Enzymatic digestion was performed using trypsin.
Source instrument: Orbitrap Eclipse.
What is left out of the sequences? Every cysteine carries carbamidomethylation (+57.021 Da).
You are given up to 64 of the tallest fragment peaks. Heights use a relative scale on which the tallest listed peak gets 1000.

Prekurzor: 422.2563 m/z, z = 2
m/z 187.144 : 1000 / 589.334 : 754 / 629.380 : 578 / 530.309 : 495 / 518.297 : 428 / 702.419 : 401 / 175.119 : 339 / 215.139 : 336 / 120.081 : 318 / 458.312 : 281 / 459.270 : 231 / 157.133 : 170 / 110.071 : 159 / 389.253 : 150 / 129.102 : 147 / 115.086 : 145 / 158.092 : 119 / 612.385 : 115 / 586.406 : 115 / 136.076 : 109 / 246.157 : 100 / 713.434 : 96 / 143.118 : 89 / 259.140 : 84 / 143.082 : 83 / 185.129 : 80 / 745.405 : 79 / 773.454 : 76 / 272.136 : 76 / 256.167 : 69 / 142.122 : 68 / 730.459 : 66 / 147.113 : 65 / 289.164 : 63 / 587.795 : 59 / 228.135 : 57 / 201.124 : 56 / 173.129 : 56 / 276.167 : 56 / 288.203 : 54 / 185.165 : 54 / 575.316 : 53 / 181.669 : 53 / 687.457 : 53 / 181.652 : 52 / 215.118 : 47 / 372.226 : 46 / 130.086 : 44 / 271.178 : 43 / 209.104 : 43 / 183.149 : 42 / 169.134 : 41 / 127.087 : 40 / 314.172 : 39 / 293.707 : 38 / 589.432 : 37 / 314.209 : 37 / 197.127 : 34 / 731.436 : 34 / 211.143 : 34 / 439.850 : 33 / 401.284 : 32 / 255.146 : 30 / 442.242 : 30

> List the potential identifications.
1. TLVAGIGGR (prob. 99%)

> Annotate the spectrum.
y1-NH3 158.092
y1 175.119
a2 187.144
b2-H2O 197.127
y2-NH3 215.118
b2 215.139
internal-VAG 228.135
y3-NH3 272.136
y3 289.164
b3 314.209
y5-NH3 442.242
y5 459.270
y6 530.309
b7 612.385
y7 629.380

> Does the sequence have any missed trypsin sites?
Count: 0.

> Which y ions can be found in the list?
y1, y3, y5, y6 and y7.